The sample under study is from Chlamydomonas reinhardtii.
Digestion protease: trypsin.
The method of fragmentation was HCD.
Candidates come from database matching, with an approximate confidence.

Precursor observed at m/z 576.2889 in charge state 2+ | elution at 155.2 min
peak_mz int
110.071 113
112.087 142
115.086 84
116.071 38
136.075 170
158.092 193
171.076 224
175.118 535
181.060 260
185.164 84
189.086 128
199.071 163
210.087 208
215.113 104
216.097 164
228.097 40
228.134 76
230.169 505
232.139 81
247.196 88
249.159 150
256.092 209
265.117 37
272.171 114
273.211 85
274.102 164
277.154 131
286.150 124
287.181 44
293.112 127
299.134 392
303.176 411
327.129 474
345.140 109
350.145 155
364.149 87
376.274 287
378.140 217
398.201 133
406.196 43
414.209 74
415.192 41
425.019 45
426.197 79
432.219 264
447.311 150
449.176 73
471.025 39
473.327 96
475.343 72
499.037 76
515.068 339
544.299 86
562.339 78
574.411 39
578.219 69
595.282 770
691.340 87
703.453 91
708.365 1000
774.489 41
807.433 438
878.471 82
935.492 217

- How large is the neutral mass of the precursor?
  The neutral mass is 1150.563 Da, from (m/z − 1.00728) × 2.

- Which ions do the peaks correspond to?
  175.118 -> y1+, 232.139 -> y2+, 303.176 -> y3+, 432.219 -> y4+, 595.282 -> y5+, 708.365 -> y6+, 807.433 -> y7+, 878.471 -> y8+, 935.492 -> y9+, 274.102 -> b3+, 345.140 -> b4+, 158.092 -> y1-NH3+, 215.113 -> y2-NH3+, 286.150 -> y3-NH3+, 414.209 -> y4-H2O+, 415.192 -> y4-NH3+, 691.340 -> y6-NH3+, 199.071 -> b2-H2O+, 256.092 -> b3-H2O+, 327.129 -> b4-H2O+, 426.197 -> b5-H2O+, 189.086 -> a2+, 216.097 -> int. SGA, 228.134 -> int. GAV, 249.159 -> int. LY-CO, 265.117 -> int. YE-CO, 277.154 -> int. LY, 293.112 -> int. YE, 364.149 -> int. YEA, 406.196 -> int. LYE, 112.087 -> imm R-NH3, 136.075 -> imm Y

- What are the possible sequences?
  ESGAVLYEAGR
ID confidence: 99%
Close rivals: none

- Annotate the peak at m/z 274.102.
  The peak at m/z 274.102 is b3+: the first 3 residues (ESG), charge 1+.

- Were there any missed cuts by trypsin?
  Zero missed sites.

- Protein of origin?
  Cilia- and flagella-associated protein 61 (CFAP61, A8IF44), residues 150 to 160.

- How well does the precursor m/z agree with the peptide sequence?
  Since the calculated m/z is 576.2882, the error works out to +1.2 ppm.